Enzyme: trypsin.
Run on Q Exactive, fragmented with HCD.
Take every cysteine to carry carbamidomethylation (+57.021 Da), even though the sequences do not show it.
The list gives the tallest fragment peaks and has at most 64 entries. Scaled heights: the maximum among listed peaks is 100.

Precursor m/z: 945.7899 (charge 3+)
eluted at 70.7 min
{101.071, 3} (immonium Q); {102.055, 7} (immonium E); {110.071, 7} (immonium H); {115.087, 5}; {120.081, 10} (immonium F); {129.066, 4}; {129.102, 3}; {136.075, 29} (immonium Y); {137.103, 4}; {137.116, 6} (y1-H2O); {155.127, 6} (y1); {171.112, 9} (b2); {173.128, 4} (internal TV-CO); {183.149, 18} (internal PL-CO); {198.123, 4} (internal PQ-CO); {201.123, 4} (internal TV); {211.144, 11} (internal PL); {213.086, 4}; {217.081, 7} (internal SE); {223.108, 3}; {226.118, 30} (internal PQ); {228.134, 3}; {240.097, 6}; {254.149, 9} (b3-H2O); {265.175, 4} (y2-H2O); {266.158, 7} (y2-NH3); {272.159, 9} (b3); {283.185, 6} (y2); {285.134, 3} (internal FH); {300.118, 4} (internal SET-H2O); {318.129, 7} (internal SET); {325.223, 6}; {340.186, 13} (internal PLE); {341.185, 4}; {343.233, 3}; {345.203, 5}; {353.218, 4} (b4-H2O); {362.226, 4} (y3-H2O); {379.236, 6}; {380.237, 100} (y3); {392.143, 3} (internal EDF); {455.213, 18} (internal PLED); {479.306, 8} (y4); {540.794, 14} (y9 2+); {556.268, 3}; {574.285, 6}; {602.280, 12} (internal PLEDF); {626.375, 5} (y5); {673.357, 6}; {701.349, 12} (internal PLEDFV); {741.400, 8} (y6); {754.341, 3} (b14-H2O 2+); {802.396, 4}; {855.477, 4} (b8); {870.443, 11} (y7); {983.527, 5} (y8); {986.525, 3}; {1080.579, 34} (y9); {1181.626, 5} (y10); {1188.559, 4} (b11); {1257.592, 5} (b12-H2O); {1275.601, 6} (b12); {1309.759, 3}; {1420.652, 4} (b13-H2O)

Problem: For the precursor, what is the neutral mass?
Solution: Using (m/z − 1.00728) × 3, the mass is 2834.348 Da.

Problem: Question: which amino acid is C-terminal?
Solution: Lysine, i.e. K.

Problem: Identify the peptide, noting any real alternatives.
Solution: IGTVSIFHMSDSYSETPLEDFVPQK(+8.01)
Probability correct: 0.99

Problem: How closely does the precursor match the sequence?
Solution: The m/z calculates to 945.7927, so the error is -3.0 ppm.

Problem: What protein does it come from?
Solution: Protein RRP5 homolog (PDCD11, Q14690), residues 1255 to 1279.